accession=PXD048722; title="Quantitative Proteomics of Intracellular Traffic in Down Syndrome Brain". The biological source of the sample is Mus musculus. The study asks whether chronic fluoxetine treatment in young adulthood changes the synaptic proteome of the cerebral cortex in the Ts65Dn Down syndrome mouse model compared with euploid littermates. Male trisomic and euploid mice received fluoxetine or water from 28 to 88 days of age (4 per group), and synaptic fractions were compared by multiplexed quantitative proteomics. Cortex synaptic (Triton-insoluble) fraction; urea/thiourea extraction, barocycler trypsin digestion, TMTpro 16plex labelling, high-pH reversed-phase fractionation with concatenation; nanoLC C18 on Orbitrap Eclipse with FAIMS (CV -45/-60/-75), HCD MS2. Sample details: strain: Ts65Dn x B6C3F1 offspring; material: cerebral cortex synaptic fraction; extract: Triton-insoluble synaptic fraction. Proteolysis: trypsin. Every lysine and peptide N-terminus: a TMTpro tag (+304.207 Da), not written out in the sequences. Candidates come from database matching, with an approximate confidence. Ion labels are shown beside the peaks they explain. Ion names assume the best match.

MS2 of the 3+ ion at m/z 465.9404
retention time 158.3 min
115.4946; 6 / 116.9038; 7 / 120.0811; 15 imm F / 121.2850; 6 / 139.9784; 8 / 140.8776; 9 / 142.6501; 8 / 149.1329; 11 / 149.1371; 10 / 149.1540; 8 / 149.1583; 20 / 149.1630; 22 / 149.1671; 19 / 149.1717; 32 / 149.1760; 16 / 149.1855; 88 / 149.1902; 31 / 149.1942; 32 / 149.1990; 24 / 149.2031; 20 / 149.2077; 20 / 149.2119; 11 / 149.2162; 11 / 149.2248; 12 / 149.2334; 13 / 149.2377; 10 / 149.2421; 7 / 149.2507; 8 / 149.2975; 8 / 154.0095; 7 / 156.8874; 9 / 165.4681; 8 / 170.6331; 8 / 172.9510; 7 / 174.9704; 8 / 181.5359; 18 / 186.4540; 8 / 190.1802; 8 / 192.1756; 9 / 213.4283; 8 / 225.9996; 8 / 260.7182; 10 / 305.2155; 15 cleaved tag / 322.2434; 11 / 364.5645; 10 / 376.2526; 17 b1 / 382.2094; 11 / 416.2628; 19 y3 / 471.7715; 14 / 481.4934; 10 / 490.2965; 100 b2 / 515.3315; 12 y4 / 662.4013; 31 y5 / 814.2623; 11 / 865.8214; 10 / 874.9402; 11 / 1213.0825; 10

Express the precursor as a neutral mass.
1394.799 Da. Working: subtract the proton mass 1.00728 from the m/z, then multiply by 3.

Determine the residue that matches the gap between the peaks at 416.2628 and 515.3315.
Peak-to-peak difference 99.0687; matches valine (V), residue mass 99.0684.

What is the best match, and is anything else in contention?
ANPFFVLQR
Match confidence: 0.99
Close rivals: n/a

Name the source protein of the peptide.
TBC1 domain family member 9B (Tbc1d9b, Q5SVR0), residues 20 to 28.

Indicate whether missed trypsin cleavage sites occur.
Missed sites: 0.

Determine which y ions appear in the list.
y3, y4 and y5.

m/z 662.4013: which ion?
The ion y5 gives the peak at m/z 662.4013; it corresponds to the last 5 residues (FVLQR), charge 1+.